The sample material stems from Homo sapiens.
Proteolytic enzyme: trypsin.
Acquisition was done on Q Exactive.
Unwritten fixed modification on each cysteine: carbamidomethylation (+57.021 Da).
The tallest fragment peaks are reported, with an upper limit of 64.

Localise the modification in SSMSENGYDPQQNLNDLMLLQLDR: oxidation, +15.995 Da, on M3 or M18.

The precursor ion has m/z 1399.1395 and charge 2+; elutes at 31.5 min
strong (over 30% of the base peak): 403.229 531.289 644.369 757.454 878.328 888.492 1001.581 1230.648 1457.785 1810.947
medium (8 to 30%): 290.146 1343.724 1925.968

So it is M3: SSM[+15.9949]SENGYDPQQNLNDLMLLQLDR. Modification at M3 explains y7 at 888.492, y12 at 1457.785 and y15 at 1810.947; modification at M18 does not.

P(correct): 99%
Explained peaks: y15 at 1810.947, y4 at 531.289, y5 at 644.369, y6 at 757.454, y7 at 888.492, y3 at 403.229, y12 at 1457.785, y8 at 1001.581, y10 at 1230.648, y11 at 1343.724, y16 at 1925.968, y2 at 290.146